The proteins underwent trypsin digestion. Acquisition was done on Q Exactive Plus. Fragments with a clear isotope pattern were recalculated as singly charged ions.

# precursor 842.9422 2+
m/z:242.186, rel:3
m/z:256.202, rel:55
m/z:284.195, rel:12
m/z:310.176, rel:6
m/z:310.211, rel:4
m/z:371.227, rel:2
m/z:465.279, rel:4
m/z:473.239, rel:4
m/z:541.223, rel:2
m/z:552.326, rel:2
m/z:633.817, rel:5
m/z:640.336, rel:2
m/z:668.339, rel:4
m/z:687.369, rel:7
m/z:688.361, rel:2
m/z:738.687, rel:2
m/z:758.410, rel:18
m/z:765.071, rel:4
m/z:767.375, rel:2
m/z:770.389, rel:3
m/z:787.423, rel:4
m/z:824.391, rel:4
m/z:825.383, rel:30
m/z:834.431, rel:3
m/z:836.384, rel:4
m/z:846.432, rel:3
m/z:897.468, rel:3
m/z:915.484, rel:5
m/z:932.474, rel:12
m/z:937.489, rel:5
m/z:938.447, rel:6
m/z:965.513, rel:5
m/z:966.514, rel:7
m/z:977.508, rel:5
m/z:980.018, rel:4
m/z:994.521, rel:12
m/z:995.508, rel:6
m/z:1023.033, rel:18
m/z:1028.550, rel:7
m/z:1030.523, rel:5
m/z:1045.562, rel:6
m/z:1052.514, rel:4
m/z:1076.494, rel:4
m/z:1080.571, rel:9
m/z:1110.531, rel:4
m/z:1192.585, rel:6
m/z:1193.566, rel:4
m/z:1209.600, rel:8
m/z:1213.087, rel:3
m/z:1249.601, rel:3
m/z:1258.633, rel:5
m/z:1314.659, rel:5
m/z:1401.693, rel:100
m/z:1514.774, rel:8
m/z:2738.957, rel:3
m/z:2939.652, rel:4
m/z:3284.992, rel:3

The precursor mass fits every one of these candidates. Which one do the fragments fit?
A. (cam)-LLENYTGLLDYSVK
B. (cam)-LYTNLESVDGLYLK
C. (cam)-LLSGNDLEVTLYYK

C - (cam)-LLSGNDLEVTLYYK. Count of matched b and y ions: 3 for A, 2 for B and 10 for C.

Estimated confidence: good, 85%
Ions assigned: {"y2+": 310.176, "y3+": 473.239, "y5+": 687.369, "y7+": 915.484, "y8+": 1028.550, "y11+": 1314.659, "y12+": 1401.693, "y13+": 1514.774, "b2+": 284.195, "b3+": 371.227, "y7-H2O+": 897.468, "a2+": 256.202, "p-NH3++": 834.431}